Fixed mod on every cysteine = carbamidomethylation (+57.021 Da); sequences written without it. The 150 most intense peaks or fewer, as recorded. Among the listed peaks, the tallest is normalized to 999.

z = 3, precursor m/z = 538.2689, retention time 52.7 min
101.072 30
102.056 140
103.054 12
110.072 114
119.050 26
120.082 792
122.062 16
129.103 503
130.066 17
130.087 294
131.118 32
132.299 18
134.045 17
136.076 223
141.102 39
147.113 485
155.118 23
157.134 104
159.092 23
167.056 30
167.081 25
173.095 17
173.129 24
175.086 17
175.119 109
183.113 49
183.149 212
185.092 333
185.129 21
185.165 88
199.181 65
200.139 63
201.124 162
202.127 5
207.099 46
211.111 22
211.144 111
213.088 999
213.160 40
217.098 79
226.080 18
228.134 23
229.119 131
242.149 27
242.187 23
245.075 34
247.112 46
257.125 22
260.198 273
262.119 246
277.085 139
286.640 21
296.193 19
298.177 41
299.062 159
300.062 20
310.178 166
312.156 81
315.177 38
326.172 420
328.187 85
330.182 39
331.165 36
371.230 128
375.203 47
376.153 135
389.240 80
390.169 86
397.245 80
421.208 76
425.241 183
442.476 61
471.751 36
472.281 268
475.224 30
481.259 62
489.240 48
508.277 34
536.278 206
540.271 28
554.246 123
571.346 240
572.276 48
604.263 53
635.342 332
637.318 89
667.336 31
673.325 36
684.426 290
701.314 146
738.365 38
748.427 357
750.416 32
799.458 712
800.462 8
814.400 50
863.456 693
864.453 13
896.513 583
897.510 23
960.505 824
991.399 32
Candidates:
1. FNLVENGTAIDEYK (near certain, 99%)
Modifications: none; Molecular formula: C72H109N17O25; Theoretical neutral mass: 1611.7781 Da; Intensity explained: 23%; Backbone bonds with an ion: 8 of 13; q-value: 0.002
Peak annotations: 147.113 y1+ +K; 310.178 y2+ +Y; 554.246 y4+ +DE; 667.336 y5+ +I; 738.365 y6+ +A; 489.240 y13+++; 262.119 b2+ +FN; 375.203 b3+ +L; 129.103 y1-H2O+; 130.087 y1-NH3+; 421.208 y3-H2O+; 211.111 y3-H2O++; 102.056 Imm-E; 120.082 Imm-F; 136.076 Imm-Y
Likely also present: IPDIVM[Oxidation]ELK (2+), giving 211.144 b2+; 260.198 y2+; 326.172 b3+; 389.240 y3+; 536.278 y4+; 635.342 y5+; 748.427 y6+; 814.400 b7+; 863.456 y7+; 960.505 y8+

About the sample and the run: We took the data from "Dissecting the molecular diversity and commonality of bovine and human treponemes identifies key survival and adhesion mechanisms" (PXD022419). Recorded for this sample: material: cell pellet. Digestion was done with trypsin. The mass spectrometer used for acquisition was Q Exactive.